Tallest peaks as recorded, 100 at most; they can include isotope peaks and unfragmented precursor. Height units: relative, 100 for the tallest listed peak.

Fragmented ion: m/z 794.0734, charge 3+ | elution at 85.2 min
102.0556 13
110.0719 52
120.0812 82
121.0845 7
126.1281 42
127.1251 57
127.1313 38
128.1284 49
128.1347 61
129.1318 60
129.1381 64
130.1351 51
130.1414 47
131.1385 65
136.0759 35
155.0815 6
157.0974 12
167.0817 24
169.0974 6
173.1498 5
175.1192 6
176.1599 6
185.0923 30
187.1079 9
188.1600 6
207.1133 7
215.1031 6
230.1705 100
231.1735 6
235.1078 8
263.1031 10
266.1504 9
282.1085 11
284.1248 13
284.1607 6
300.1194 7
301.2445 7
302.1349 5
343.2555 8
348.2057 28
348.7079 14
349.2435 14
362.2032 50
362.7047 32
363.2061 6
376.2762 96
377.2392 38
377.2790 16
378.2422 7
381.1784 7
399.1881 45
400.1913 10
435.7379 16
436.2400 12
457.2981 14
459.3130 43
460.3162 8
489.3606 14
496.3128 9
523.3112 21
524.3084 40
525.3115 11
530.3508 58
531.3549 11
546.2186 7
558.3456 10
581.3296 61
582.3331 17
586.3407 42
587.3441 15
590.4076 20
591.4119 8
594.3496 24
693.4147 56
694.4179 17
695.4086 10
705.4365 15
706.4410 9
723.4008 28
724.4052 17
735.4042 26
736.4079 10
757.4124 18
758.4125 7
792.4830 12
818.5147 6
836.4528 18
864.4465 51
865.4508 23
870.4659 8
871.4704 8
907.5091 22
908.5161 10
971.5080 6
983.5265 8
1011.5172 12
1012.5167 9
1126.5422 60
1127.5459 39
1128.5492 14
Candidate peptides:
1) (+229.16)-FFGPGEFDPSVDVYAM(+15.99)K(+229.16) (high, 99%)
PTMs: a TMT 6/10/11-plex tag on the N-terminus, oxidation on M16 and a TMT 6/10/11-plex tag on K17 | Chemical formula: C106[13C]8H164N20[15N]2O31S | Bonds covered: 12 of 16 | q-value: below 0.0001 | Precursor neutral mass: 2379.198 Da | Stretches of unproven order: P4-G5, P9-V11, D12-V13
Assigned peaks:
102.0556,immonium E
120.0812,immonium F
121.0845,immonium F+i
126.1281,tag reporter
127.1251,tag reporter
127.1313,tag reporter
128.1284,tag reporter
128.1347,tag reporter
129.1318,tag reporter
129.1381,tag reporter
130.1351,tag reporter
130.1414,tag reporter
131.1385,tag reporter
136.0759,immonium Y
230.1705,intact tag
231.1735,intact tag+i
266.1504,int PSV-H2O
282.1085,int DPS-H2O
284.1248,int PGE
284.1607,int PSV
300.1194,int DPS
302.1349,int SVD
349.2435,a1
376.2762,y1
377.2392,b1
377.2790,y1+i
378.2422,b1+i
399.1881,int DPSV
400.1913,int DPSV+i
459.3130,y2-CH4SO
460.3162,y2-CH4SO+i
496.3128,a2
523.3112,y2
524.3084,b2
525.3115,b2+i
530.3508,y3-CH4SO
531.3549,y3-CH4SO+i
546.2186,int PGEFD
581.3296,b3
582.3331,b3+i
594.3496,y3
693.4147,y4-CH4SO
694.4179,y4-CH4SO+i
735.4042,b5
736.4079,b5+i
757.4124,y4
758.4125,y4+i
792.4830,y5-CH4SO
836.4528,a6
864.4465,b6
865.4508,b6+i
907.5091,y6-CH4SO
908.5161,y6-CH4SO+i
971.5080,y6
983.5265,a7
1011.5172,b7
1012.5167,b7+i
1126.5422,b8
1127.5459,b8+i
1128.5492,b8+2i
Likely interfering peptide: (+229.16)-LNEHFLNTTDFLDTIK(+229.16)/3 at m/z 793.77, with b2 457.2981, y2 489.3606, b3 586.3407, y3 590.4076, y4 705.4365, b4 723.4008, y5 818.5147, b5 870.4659

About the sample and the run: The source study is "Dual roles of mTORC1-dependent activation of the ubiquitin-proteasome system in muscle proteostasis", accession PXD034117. The sample is from Mus musculus. Experimental condition: material: skeletal muscle. Protease for the digest: trypsin. Acquired on Q Exactive HF.